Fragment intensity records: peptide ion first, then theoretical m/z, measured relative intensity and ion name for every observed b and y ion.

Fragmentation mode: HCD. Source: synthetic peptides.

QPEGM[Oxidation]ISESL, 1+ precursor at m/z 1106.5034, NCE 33
(219.134 60%) "y2"
(226.119 60%) "b2"
(355.161 100%) "b3"
(412.183 40%) "b4"
(559.218 100%) "b5"
(672.302 40%) "b6"
(888.377 40%) "b8"
(975.409 60%) "b9"
(978.445 40%) "y9"

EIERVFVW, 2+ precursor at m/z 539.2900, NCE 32
(205.097 100%) "y1"
(243.134 4%) "b2"
(304.166 21%) "y2"
(528.278 8%) "b4"
(627.346 18%) "b5"
(706.404 6%) "y5"
(774.414 63%) "b6"
(835.446 34%) "y6"
(873.483 78%) "b7"

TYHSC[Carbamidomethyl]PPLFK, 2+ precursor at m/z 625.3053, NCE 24
(147.113 7%) "y1"
(265.118 3%) "b2"
(294.181 11%) "y2"
(402.177 23%) "b3"
(422.176 3%) "b7++"
(478.718 2%) "b8++"
(489.209 6%) "b4"
(493.250 100%) "y8++"
(504.318 1%) "y4"
(552.253 2%) "b9++"
(574.781 9%) "y9++"
(601.371 15%) "y5"
(649.240 10%) "b5"
(761.401 10%) "y6"
(848.433 34%) "y7"
(956.429 9%) "b8"
(985.492 13%) "y8"
(1103.498 7%) "b9"

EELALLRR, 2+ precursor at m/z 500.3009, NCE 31
(175.119 100%) "y1"
(259.092 96%) "b2"
(371.258 91%) "y6++"
(372.177 30%) "b3"
(435.780 65%) "y7++"
(443.214 17%) "b4"
(444.304 17%) "y3"

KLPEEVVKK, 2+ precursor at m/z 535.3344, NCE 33
(147.113 8%) "y1"
(242.186 13%) "b2"
(275.208 8%) "y2"
(374.276 6%) "y3"
(414.745 33%) "y7++"
(471.287 3%) "y8++"
(473.345 4%) "y4"
(602.387 7%) "y5"
(696.393 2%) "b6"
(731.430 6%) "y6"
(795.461 4%) "b7"
(828.483 100%) "y7"
(923.556 3%) "b8"
(941.567 11%) "y8"

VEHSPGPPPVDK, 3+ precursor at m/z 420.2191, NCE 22
(147.113 3%) "y1"
(229.118 1%) "b2"
(262.140 7%) "y2"
(275.635 1%) "b5++"
(278.160 5%) "y5++"
(304.145 13%) "b6++"
(326.687 33%) "y6++"
(352.672 32%) "b7++"
(361.208 2%) "y3"
(366.177 3%) "b3"
(401.198 17%) "b8++"
(403.724 3%) "y8++"
(453.209 8%) "b4"
(458.261 44%) "y4"
(515.769 3%) "y10++"
(555.314 100%) "y5"
(556.772 1%) "b11++"
(580.291 4%) "y11++"
(607.283 91%) "b6"
(652.366 10%) "y6"
(704.336 3%) "b7"
(709.388 3%) "y7"
(806.441 1%) "y8"

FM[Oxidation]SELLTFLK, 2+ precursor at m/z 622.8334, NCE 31
(147.113 12%) "y1"
(260.197 11%) "y2"
(295.111 28%) "b2"
(382.143 4%) "b3"
(407.265 13%) "y3"
(508.313 23%) "y4"
(511.186 2%) "b4"
(549.299 6%) "y9++"
(621.397 17%) "y5"
(624.270 2%) "b5"
(734.481 18%) "y6"
(737.354 1%) "b6"
(838.401 2%) "b7"
(863.524 13%) "y7"
(950.556 100%) "y8"
(1097.591 8%) "y9"

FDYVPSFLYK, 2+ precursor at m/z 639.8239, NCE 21
(263.103 24%) "b2"
(310.176 1%) "y2"
(377.710 3%) "y6++"
(426.166 49%) "b3"
(508.776 2%) "y8++"
(525.234 21%) "b4"
(657.361 1%) "y5"
(754.413 100%) "y6"
(853.482 13%) "y7"
(1016.545 20%) "y8"
(1131.572 4%) "y9"

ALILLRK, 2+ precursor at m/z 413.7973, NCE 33
(147.113 4%) "y1"
(185.128 33%) "b2"
(265.195 3%) "y4++"
(298.213 8%) "b3"
(303.214 5%) "y2"
(321.737 18%) "y5++"
(378.279 8%) "y6++"
(416.298 37%) "y3"
(529.382 100%) "y4"
(642.466 97%) "y5"
(755.550 4%) "y6"

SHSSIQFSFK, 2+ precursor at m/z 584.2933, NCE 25
(147.113 14%) "y1"
(225.098 100%) "b2"
(294.181 13%) "y2"
(312.130 15%) "b3"
(381.213 14%) "y3"
(399.162 3%) "b4"
(437.706 2%) "b8++"
(512.246 4%) "b5"
(528.282 10%) "y4"
(540.777 23%) "y9++"
(640.305 8%) "b6"
(656.340 7%) "y5"
(769.424 6%) "y6"
(787.373 7%) "b7"
(856.456 21%) "y7"
(874.405 8%) "b8"
(943.488 99%) "y8"
(1021.474 4%) "b9"

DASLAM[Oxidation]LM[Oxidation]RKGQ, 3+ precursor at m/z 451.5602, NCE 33
(147.076 29%) "y1"
(187.071 86%) "b2"
(204.098 9%) "y2"
(274.103 17%) "b3"
(374.710 9%) "y6++"
(448.228 29%) "y7++"
(483.747 100%) "y8++"
(488.294 11%) "y4"
(540.289 34%) "y9++"
(575.291 6%) "b10++"
(583.805 66%) "y10++"
(635.329 11%) "y5"
(748.413 14%) "y6"
(895.449 6%) "y7"
(966.486 6%) "y8"

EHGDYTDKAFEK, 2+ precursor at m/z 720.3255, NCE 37
(147.113 33%) "y1"
(267.109 100%) "b2"
(276.155 22%) "y2"
(324.130 13%) "b3"
(423.224 33%) "y3"
(439.157 8%) "b4"
(494.261 29%) "y4"
(602.221 6%) "b5"
(622.356 23%) "y5"
(655.804 13%) "y11++"
(703.268 5%) "b6"
(737.383 6%) "y6"
(818.295 8%) "b7"
(838.430 9%) "y7"
(946.390 5%) "b8"
(1001.494 13%) "y8"
(1116.521 10%) "y9"
(1173.542 32%) "y10"

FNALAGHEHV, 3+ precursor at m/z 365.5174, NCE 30
(118.086 22%) "y1"
(255.145 63%) "y2"
(261.127 11%) "y4++"
(262.119 23%) "b2"
(289.638 15%) "y5++"
(325.156 45%) "y6++"
(333.156 5%) "b3"
(381.698 20%) "y7++"
(384.188 25%) "y3"
(417.217 12%) "y8++"
(474.238 3%) "y9++"
(521.247 19%) "y4"
(578.268 49%) "y5"
(649.305 100%) "y6"
(762.389 28%) "y7"

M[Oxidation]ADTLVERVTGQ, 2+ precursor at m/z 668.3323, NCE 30
(147.076 50%) "y1"
(204.098 42%) "y2"
(219.080 69%) "b2"
(305.146 17%) "y3"
(334.107 38%) "b3"
(404.214 4%) "y4"
(435.154 32%) "b4"
(466.729 8%) "b8++"
(516.263 4%) "b9++"
(548.238 12%) "b5"
(560.315 25%) "y5"
(566.787 5%) "b10++"
(595.298 2%) "b11++"
(647.307 6%) "b6"
(689.358 66%) "y6"
(776.349 1%) "b7"
(788.426 100%) "y7"
(901.510 47%) "y8"
(932.451 7%) "b8"
(1002.558 49%) "y9"
(1031.519 12%) "b9"
(1117.585 51%) "y10"
(1132.567 14%) "b10"
(1188.622 13%) "y11"
(1189.588 12%) "b11"